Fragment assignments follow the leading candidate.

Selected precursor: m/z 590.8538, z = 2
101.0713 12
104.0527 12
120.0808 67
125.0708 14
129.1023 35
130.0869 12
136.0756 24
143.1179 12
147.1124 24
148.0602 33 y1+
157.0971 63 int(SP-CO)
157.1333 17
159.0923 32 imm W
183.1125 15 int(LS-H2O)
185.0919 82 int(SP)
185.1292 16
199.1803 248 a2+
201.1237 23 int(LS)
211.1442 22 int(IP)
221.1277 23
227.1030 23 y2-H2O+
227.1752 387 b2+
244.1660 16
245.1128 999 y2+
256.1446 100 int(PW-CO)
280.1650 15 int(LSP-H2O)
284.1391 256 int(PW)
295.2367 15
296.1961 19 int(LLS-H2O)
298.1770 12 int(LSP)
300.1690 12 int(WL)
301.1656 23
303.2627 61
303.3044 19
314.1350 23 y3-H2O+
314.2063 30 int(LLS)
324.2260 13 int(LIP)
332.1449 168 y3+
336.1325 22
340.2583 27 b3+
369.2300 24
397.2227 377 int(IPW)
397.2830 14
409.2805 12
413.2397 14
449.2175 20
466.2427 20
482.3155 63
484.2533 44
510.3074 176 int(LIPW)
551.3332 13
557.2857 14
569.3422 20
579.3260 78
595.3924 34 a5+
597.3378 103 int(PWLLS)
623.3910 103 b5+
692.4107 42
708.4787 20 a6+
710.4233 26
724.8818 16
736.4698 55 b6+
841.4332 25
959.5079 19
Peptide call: ILIPWLLSPE
Estimated confidence: very strong
Mass error: +2.3 ppm
Backbone bonds with an ion: 7 of 9
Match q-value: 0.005
Source protein: Atlastin-1 (ATL1, Q8WXF7)
Location: 299-308
Organism: Homo sapiens
Neutral mass: 1179.693 Da
Specificity: one end was not made by the enzyme
Order not shown by the fragments: P4-W5

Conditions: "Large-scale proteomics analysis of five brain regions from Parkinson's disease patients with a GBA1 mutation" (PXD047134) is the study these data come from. Sample origin: Homo sapiens. Non-targeted proteomics of post-mortem brain tissue from Parkinson's disease patients with a GBA1 mutation, idiopathic Parkinson's disease patients and matched controls. The study asks how protein levels and pathways differ between these groups across five brain regions. Experimental condition: material: brain tissue; clinical group: idiopathic Parkinson's disease. Enzymatic digestion was performed using trypsin. Instrument: Q Exactive HF (fragmentation by HCD).